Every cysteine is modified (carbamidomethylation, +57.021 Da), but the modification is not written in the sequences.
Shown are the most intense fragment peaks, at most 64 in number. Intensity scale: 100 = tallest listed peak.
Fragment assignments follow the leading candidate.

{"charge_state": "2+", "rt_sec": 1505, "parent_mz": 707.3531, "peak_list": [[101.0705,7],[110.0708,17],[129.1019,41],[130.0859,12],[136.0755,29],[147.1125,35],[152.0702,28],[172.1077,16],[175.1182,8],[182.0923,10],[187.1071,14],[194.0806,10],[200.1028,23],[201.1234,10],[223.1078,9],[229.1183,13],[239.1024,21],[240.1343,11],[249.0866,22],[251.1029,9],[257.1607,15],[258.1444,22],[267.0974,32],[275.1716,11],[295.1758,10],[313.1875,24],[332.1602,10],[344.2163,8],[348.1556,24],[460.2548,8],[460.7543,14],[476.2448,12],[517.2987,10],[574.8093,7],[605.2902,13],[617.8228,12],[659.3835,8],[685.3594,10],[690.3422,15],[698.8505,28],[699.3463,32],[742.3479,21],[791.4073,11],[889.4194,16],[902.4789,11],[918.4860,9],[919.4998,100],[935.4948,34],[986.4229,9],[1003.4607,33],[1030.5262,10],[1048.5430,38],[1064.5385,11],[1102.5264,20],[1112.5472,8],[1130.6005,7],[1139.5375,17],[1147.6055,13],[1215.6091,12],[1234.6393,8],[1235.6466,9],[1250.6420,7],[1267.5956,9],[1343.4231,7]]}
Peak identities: nothing assigned
Peptide matches: no confident match
Precursor neutral mass: 1412.692 Da

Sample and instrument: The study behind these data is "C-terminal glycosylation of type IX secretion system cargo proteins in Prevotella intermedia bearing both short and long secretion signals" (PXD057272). organism=Prevotella intermedia ATCC 25611 = DSM 20706. Recorded for this sample: strain: ATCC 25611; medium: brain-heart infusion and tryptic soy broth with hemin, vitamin K and cysteine; time: 24 h growth. Digestion of the proteins employed trypsin. Note that the instrument was Orbitrap Fusion Lumos.